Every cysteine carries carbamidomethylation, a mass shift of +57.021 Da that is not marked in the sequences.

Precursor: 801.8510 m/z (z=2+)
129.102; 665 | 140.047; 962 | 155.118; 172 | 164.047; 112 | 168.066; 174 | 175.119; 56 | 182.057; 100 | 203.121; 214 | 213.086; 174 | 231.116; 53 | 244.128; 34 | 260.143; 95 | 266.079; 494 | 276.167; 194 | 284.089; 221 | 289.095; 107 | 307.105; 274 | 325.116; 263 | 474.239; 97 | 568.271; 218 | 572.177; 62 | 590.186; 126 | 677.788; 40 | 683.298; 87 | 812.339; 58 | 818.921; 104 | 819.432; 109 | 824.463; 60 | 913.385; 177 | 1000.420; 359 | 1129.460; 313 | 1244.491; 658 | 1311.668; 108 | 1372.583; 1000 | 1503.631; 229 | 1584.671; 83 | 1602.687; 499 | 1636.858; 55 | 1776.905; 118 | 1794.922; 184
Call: VMKDESTEDYETR
Confidence: confident
Mods: none
Monoisotopic mass: 1601.6879 Da
Mass error: -0.3 ppm
Share of listed intensity explained: 48%
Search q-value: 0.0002
Protein's organism: Nematostella vectensis
Neutral mass: 1601.687 Da
Residues whose order the peaks leave open: Y10-E11
Peak annotations: 175.119 y1; 203.121 a2; 231.116 b2; 244.128 KD internal; 260.143 MK internal; 276.167 y2; 474.239 b4; 568.271 y4; 677.788 y11-H2O++; 683.298 y5; 812.339 y6; 913.385 y7; 1000.420 y8; 1129.460 y9; 1244.491 y10; 1372.583 y11; 1503.631 y12; 1602.687 parent

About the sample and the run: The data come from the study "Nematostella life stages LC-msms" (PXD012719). Derived from Nematostella vectensis. The digest was prepared with trypsin. Instrument used: Q Exactive. Fragment m/z values are singly charged equivalents where a charge could be assigned, and as recorded otherwise.